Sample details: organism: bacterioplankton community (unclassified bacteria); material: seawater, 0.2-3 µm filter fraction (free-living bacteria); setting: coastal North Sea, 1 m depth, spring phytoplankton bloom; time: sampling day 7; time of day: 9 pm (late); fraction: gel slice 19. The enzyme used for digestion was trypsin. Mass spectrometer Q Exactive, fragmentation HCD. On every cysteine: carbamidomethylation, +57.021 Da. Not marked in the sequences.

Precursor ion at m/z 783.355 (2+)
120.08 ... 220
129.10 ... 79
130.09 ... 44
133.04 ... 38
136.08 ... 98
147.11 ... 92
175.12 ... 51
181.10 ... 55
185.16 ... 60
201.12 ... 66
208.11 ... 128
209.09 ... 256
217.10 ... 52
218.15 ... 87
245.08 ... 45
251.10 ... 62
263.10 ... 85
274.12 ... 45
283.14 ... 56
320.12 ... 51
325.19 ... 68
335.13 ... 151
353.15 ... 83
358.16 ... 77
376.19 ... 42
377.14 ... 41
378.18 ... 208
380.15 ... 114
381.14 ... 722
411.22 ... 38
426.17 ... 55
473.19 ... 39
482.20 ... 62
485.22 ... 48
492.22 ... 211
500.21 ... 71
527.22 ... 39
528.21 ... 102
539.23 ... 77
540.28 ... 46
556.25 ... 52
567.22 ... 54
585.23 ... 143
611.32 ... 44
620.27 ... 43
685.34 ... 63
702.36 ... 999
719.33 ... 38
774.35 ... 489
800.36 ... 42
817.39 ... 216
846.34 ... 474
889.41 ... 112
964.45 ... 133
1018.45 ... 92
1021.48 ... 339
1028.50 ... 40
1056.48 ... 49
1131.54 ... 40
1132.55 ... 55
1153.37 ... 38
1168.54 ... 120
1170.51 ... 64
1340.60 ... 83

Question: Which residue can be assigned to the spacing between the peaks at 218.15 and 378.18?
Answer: The residue matching the gap of 160.03 is cysteine (C) with carbamidomethylation, residue mass 160.03.

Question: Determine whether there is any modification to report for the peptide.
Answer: No, nothing to report.

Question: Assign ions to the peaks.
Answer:
147.11,y_1 +K
218.15,y_2 +A
378.18,y_3 +C
492.22,y_4 +N
702.36,y_6 +PL
817.39,y_7 +D
964.45,y_8 +F
1021.48,y_9 +G
1168.54,y_10 +F
1340.60,y_12 +GD
719.33,y_13++ +P
283.14,b_3 +QPG
129.10,y_1-H2O
130.09,y_1-NH3
201.12,y_2-NH3
685.34,y_6-NH3
800.36,y_7-NH3
208.11,b_2-H2O
209.09,b_2-NH3
380.15,b_4-H2O
381.14,b_4-NH3
527.22,b_5-H2O
528.21,b_5-NH3
585.23,b_6-NH3
846.34,b_8-H2O
1056.48,b_10-H2O
1170.51,b_11-H2O
774.35,precursor-H2O++
263.10,internal DF
320.12,internal GDF
325.19,internal PLN
377.14,internal GDFG
485.22,internal PLNC
556.25,internal PLNCA
120.08,imm. F
133.04,imm. C(cam)

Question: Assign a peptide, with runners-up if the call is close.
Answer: QPGDFGFDPLNCAK (prob. 99%)

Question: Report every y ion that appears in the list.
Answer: y1, y2, y3, y4, y6, y7, y8, y9, y10, y12 and y13.